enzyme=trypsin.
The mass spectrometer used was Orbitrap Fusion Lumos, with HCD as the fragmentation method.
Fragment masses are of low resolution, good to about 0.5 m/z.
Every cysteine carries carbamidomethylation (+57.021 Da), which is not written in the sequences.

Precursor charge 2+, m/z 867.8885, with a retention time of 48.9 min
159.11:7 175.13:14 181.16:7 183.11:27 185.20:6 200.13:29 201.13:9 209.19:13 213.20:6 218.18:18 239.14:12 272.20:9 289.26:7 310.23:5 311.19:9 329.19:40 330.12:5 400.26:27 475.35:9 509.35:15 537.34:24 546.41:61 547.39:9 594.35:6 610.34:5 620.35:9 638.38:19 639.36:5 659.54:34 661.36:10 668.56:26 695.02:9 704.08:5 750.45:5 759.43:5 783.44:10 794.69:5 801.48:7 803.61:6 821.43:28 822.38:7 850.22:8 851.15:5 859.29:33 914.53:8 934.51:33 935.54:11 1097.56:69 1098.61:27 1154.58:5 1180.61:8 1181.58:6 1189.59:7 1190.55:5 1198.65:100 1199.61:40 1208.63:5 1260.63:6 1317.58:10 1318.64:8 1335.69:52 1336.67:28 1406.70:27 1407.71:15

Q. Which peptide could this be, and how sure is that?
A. (ac)-SAQAHTYLCDAWNR
Confidence: 99%

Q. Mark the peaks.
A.
- y_1, 175.13
- y_2, 289.26
- y_3, 475.35
- y_4, 546.41
- y_5, 661.36
- y_6, 821.43
- y_7, 934.51
- y_8, 1097.56
- y_9, 1198.65
- y_10, 1335.69
- y_10²⁺, 668.56
- y_11, 1406.70
- y_11²⁺, 704.08
- b_2, 201.13
- b_3, 329.19
- b_4, 400.26
- b_5, 537.34
- b_6, 638.38
- b_7, 801.48
- b_8, 914.53
- b_10, 1189.59
- b_11, 1260.63
- y_2-NH3, 272.20
- y_9-H2O, 1180.61
- y_10-H2O, 1317.58
- y_10-H2O²⁺, 659.54
- y_11-H2O²⁺, 695.02
- b_2-H2O, 183.11
- b_3-H2O, 311.19
- b_6-H2O, 620.35
- b_7-H2O, 783.44
- a_5, 509.35
- a_6, 610.34
- parent-H2O²⁺, 859.29
- imm(W), 159.11
- y_4 isotope, 547.39
- b_6 isotope, 639.36
- y_6 isotope, 822.38
- y_7 isotope, 935.54
- y_8 isotope, 1098.61
- b_10 isotope, 1190.55
- y_9 isotope, 1199.61
- y_10 isotope, 1336.67
- y_11 isotope, 1407.71